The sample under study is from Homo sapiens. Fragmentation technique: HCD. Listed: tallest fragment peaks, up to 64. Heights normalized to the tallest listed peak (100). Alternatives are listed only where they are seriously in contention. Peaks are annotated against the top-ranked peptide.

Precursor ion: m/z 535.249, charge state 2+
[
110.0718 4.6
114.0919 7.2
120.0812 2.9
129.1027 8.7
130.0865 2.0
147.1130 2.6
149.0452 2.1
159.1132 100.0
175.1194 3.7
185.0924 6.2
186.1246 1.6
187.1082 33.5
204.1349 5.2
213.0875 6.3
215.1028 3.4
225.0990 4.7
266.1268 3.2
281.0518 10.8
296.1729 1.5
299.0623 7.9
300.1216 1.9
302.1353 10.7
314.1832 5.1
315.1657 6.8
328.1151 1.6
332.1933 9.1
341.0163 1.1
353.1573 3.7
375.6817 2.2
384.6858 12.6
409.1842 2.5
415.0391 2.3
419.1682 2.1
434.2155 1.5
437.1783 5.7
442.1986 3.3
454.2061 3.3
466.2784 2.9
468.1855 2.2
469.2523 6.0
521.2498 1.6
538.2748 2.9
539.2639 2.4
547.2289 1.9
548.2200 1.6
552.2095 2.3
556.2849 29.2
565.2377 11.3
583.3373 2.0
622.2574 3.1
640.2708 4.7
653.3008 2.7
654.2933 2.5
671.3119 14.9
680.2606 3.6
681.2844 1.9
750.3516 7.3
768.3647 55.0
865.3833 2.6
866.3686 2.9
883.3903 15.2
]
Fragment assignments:
y1 +K: 147.1130
y2 +G: 204.1349
y3 +Q: 332.1933
y4 +H: 469.2523
y5 +S: 556.2849
y6 +D: 671.3119
y7 +P: 768.3647
y7^2: 384.6858
y8 +D: 883.3903
y8^2: 442.1986
b2 +SV: 187.1082
b3 +D: 302.1353
b8: 866.3686
y1-H2O: 129.1027
y1-NH3: 130.0865
y2-H2O: 186.1246
y3-H2O: 314.1832
y3-NH3: 315.1657
y5-H2O: 538.2748
y5-NH3: 539.2639
y6-H2O: 653.3008
y7-H2O: 750.3516
y7-H2O^2: 375.6817
y8-H2O: 865.3833
a2: 159.1132
int(DP-CO): 185.0924
int(DP): 213.0875
int(VD): 215.1028
int(SH): 225.0990
int(HQ): 266.1268
int(PDS): 300.1216
int(DPD): 328.1151
int(SHQ): 353.1573
int(PDSH): 437.1783
int(DSHQ): 468.1855
int(PDSHQ): 565.2377
int(PDSHQG): 622.2574
imm(H): 110.0718
Best candidate: SVDPDSHQGK
Posterior probability: 0.99
Formula: C43H68N14O18; Explained intensity: 85%; Backbone bonds with an ion: 8 of 9; Protein's organism: Homo sapiens; Order not fixed by the main ion series: S1-V2